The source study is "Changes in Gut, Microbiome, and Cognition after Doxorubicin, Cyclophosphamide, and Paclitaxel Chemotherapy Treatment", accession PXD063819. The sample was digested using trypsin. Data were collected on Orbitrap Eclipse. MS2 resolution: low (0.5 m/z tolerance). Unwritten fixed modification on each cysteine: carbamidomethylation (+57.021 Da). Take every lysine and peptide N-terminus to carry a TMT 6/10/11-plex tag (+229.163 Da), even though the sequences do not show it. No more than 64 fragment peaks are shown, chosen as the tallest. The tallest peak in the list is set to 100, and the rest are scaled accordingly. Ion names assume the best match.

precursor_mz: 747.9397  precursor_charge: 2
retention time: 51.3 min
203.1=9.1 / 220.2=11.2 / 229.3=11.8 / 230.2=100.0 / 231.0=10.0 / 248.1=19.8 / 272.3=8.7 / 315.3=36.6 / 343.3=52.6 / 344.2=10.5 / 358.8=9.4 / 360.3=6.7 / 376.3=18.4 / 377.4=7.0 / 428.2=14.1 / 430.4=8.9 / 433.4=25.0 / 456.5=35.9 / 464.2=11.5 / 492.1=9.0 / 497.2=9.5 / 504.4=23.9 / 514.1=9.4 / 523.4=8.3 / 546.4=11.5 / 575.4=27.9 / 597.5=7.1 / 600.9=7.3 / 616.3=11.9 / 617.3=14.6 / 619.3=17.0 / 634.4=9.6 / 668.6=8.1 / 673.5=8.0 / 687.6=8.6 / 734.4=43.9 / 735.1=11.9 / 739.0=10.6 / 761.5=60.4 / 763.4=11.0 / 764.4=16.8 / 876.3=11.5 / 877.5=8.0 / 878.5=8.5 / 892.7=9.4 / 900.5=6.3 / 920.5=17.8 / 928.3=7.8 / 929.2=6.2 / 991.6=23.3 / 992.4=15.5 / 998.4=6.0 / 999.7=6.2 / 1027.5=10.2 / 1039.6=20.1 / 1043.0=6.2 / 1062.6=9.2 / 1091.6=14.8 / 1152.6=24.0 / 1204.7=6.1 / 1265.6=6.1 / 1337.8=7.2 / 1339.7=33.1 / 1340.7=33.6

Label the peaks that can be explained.
y1 +K	376.3
y2 +G	433.4
y3 +A	504.4
y4 +A	575.4
y5 +W	761.5
y6 +D	876.3
y7 +Y	1039.6
y8 +L	1152.6
b1 +I	343.3
b2 +L	456.5
b3 +Y	619.3
b4 +D	734.4
b5 +W	920.5
b6 +A	991.6
b7 +A	1062.6
a1	315.3
a2	428.2
p-H2O++	739.0
y6 isotope	877.5
b6 isotope	992.4

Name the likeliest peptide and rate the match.
* ILYDWAAGK (prob. 99%)

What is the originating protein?
NACHT, LRR and PYD domains-containing protein 6 (Nlrp6, Q91WS2), residues 213 to 221.

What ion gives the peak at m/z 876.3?
For m/z 876.3, the assignment is y6: the last 6 residues (DWAAGK), charge 1+.

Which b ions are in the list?
b1, b2, b3, b4, b5, b6 and b7.